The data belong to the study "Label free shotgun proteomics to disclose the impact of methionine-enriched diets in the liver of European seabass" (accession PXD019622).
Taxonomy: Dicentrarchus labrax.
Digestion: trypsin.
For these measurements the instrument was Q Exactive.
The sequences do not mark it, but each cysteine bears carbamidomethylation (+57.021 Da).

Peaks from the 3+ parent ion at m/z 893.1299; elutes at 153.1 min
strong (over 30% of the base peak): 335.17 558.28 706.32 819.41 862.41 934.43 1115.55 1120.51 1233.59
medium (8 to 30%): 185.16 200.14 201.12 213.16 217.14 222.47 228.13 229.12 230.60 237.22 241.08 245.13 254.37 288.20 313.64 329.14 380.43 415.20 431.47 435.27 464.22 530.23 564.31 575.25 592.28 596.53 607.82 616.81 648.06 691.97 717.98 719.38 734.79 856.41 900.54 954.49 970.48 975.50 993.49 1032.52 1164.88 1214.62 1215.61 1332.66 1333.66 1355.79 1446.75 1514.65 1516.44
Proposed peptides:
1) LMAQEFAALGTVLVLWDINQEGMK	very high, 99%
Mods: none
Theoretical neutral mass: 2676.3655 Da
Error: +0.9 ppm
Backbone bonds with an ion: 13 of 23
From protein: Epidermal retinal dehydrogenase 2 (LOC127370060, A0A8P4K722)
Species: Dicentrarchus labrax
Precursor neutral mass: 2676.368 Da
Peak annotations: 335.17 is y3 | 464.22 is y4 | 592.28 is y5 | 706.32 is y6 | 819.41 is y7 | 934.43 is y8 | 1120.51 is y9 | 1233.59 is y10 | 1332.66 is y11 | 245.13 is b2 | 862.41 is b8 | 975.50 is b9 | 1032.52 is b10 | 575.25 is y5-NH3 | 1115.55 is b11-H2O | 1214.62 is b12-H2O | 1215.61 is b12-NH3 | 217.14 is a2 | 185.16 is int. VL-CO | 200.14 is int. IN-CO | 201.12 is int. TV | 213.16 is int. VL | 228.13 is int. IN | 229.12 is int. DI | 329.14 is int. AQE | 415.20 is int. LWD | 1333.66 is y11 isotope